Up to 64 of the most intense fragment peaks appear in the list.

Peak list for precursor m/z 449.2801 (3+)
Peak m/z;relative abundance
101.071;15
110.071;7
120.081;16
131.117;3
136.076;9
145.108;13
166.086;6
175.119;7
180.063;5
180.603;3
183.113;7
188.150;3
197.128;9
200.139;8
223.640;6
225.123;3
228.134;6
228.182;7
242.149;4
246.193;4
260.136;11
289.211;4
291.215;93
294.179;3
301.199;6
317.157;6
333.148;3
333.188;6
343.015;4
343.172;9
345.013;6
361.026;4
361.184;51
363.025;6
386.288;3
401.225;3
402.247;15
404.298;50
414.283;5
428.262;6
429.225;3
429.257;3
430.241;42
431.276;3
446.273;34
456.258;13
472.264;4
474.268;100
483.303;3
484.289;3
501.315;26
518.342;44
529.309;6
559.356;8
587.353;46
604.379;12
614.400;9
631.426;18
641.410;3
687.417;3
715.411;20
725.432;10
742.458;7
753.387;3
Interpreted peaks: 291.22 is y1, 404.30 is y2, 518.34 is y3, 631.43 is y4, 260.14 is b1, 361.18 is b2, 474.27 is b3, 587.35 is b4, 715.41 is b5, 386.29 is y2-H2O, 501.32 is y3-NH3, 614.40 is y4-NH3, 742.46 is y5-NH3, 343.17 is b2-H2O, 456.26 is b3-H2O, 333.19 is a2, 446.27 is a3, 559.36 is a4, 687.42 is a5, 200.14 is internal LN-CO, 228.13 is internal LN, 242.15 is internal LQ, 101.07 is immonium Q, 145.11 is intact tag
ID: [iTRAQ4plex]-DTILQLNLK[iTRAQ4plex]
Est. probability: 99%
Alternatives: none close
PTMs: an iTRAQ 4-plex tag on the N-terminus and an iTRAQ 4-plex tag on K9 | Share of listed intensity explained: 70%

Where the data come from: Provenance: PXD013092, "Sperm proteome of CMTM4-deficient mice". Organism(s): Mus musculus. Sample conditions: material: sperm; itraq mix: Cmtm4 knockout and wild type. Proteins were cut into peptides with trypsin. Mass spectrometer: Q Exactive.